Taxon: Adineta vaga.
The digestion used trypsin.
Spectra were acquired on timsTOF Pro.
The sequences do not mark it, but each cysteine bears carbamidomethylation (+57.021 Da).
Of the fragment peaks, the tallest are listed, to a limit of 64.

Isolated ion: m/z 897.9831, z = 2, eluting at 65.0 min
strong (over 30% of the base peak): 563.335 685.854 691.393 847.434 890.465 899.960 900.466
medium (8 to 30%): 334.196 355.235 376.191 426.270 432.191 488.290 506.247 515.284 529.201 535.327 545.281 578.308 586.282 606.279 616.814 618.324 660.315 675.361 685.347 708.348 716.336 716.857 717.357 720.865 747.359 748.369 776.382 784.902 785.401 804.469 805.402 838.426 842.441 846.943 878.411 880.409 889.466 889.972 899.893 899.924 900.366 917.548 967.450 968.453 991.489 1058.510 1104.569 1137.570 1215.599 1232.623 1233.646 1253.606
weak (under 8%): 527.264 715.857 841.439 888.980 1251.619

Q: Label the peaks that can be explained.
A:
y3: 376.191
y5: 618.324
y6: 747.359
y7: 878.411
y8: 991.489
y9: 1104.569
y10: 1232.623
y10++: 616.814
y11++: 685.347
y12++: 720.865
y13++: 784.902
y14++: 841.439
b3: 355.235
b4: 426.270
b5: 563.335
b6: 691.393
b7: 804.469
b8: 917.548
y10-NH3: 1215.599
y13-NH3++: 776.382
precursor-H2O++: 888.980
precursor-NH3++: 889.466
y13++ M+1: 785.401
precursor-NH3++ M+1: 889.972

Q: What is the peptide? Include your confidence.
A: LLQAHQLIMEIENSR (prob. 99%)

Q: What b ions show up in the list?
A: b3, b4, b5, b6, b7 and b8.